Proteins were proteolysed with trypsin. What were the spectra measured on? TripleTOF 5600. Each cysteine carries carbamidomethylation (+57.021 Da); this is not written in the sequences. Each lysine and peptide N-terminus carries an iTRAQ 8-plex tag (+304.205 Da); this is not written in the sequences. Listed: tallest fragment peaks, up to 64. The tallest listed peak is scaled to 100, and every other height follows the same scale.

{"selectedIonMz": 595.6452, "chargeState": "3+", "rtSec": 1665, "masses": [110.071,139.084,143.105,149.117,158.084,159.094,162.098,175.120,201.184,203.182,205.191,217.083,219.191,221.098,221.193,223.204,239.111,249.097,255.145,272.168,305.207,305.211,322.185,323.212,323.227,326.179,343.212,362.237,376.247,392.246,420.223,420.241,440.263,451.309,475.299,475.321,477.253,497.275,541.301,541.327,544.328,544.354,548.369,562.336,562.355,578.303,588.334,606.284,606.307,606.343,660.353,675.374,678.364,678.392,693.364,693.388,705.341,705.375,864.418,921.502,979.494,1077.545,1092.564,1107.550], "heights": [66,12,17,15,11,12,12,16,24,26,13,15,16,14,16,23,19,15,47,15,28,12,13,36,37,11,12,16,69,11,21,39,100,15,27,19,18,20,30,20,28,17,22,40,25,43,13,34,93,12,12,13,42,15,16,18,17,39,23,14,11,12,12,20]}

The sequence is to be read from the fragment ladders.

The neutral mass of the precursor (m/z 595.6452, 3+) is 1783.914 Da.

y series (read from the C-terminus; start 19.018, water plus a proton):
y1 175.120: +156.102 = R
y2 272.168: +97.048 = P
y3 343.212: +71.044 = A
y4 440.263: +97.051 = P
y5 541.301: +101.038 = T
y6 678.364: +137.063 = H
y8 864.418: +186.054 = perhaps A + D, or E + G (order unknown)
From the final y ion to the full peptide (MH+): 920.50 = an unassigned stretch

b ladder, read from the N-terminal end, beginning with a proton (1.007):
b1 376.247: +375.240 = A with the terminal +304.21
b2 475.321: +99.074 = V
b3 562.355: +87.034 = S
b4 693.388: +131.033 = M
b6 921.502: +228.114 = perhaps D + L/I, or E + V (order unknown)
b8 1107.550: +186.048 = perhaps A + D, or E + G (order unknown)

So far the sequence reads AVSM[gap 228.114][gap 186.048]HTPAPR, with masses in place of the unread parts.

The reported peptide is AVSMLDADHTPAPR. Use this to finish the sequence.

Gap 228.114 -> LD (228.111)
Gap 186.048 -> AD (186.064)
Its calculated mass is 1783.919 Da, and the precursor gives 1783.914.

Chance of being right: 99%
Ions assigned:
110.071 → imm(H)
175.120 → y1
255.145 → y2-NH3
272.168 → y2
305.211 → intact tag
326.179 → y3-NH3
343.212 → y3
376.247 → b1
440.263 → y4
475.321 → b2
541.301 → y5
562.355 → b3
660.353 → y6-H2O
675.374 → b4-H2O
678.364 → y6
693.388 → b4
705.341 → y13++
864.418 → y8
921.502 → b6
1092.564 → y10
1107.550 → b8